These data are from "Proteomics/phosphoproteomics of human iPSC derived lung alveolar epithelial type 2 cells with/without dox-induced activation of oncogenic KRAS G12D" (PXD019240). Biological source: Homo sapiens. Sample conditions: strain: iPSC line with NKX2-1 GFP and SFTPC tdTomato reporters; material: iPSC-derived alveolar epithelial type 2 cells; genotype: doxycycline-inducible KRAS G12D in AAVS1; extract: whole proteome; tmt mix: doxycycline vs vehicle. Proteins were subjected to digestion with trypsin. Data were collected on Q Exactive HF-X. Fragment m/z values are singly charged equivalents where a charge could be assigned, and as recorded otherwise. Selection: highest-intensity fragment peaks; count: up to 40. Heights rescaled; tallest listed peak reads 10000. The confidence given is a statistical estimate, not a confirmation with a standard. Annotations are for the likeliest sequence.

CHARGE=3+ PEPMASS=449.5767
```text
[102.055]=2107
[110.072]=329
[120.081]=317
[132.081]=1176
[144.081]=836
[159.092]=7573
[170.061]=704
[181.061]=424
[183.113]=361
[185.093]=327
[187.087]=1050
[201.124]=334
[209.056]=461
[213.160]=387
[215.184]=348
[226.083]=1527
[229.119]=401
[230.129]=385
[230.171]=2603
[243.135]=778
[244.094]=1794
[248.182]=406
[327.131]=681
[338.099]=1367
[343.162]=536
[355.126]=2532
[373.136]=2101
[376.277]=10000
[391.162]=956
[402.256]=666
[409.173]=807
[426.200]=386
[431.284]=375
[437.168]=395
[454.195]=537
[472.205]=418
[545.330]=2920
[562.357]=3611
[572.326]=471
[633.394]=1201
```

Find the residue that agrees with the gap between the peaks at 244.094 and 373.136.
A residue mass of 129.043, that of glutamate (E), matches the observed gap of 129.042.

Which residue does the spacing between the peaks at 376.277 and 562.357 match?
The gap comes to 186.080. The residue that fits is tryptophan (W), residue mass 186.079.

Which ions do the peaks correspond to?
376.277 = y1; 562.357 = y2; 633.394 = y3; 244.094 = b2; 373.136 = b3; 472.205 = b4; 545.330 = y2-NH3; 226.083 = b2-H2O; 355.126 = b3-H2O; 454.195 = b4-H2O; 102.055 = a1; 201.124 = internal EV-CO; 213.160 = internal VL; 229.119 = internal EV; 243.135 = internal LE; 343.162 = internal NEV; 159.092 = immonium W; 230.171 = cleaved tag

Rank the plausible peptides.
1. ENEVLEAWK[+229.1629]: 99%

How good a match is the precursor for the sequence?
The calculated m/z equals 449.5766; accordingly, the error equals +0.1 ppm.

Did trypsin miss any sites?
No missed cleavages.

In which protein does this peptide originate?
Spectrin beta chain, non-erythrocytic 1 (SPTBN1, Q01082), residues 1886 to 1894.

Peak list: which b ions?
b2, b3 and b4.